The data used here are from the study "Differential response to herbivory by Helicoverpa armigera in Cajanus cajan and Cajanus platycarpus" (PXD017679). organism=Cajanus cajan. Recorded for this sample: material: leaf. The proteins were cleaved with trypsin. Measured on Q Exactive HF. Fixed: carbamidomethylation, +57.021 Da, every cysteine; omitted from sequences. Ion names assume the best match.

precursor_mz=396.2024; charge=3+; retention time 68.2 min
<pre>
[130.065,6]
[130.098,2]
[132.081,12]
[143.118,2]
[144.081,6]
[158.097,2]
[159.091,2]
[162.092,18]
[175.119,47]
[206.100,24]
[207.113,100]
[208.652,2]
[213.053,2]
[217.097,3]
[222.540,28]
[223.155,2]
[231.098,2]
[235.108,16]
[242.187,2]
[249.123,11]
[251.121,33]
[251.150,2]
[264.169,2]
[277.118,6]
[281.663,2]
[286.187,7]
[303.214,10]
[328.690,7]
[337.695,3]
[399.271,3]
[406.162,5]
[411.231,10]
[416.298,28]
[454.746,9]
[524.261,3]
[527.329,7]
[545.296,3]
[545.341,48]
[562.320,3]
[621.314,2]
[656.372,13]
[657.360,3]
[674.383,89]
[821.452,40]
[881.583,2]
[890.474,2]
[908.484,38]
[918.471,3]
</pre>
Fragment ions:
175.119  y1
207.113  int. FS-CO
208.652  y3²⁺
217.097  int. FS-H2O
235.108  int. FS
242.187  int. LK
249.123  int. FE-CO
251.121  a2
264.169  y4-H2O²⁺
277.118  int. FE
286.187  y2-NH3
303.214  y2
328.690  y5-H2O²⁺
337.695  y5²⁺
399.271  y3-NH3
406.162  int. FEE
411.231  y6²⁺
416.298  y3
454.746  y7²⁺
527.329  y4-H2O
545.341  y4
656.372  y5-H2O
657.360  y5-NH3
674.383  y5
821.452  y6
890.474  y7-H2O
908.484  y7
Candidate sequences:
* MFSFEELKR 99%
Chemical formula: C54H83N13O15S | Calculated mass: 1185.5852 Da | Share of listed intensity explained: 81% | Bonds covered: 7 of 8 | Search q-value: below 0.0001 | Protein's organism: Cajanus cajan | Measured neutral mass: 1185.585 Da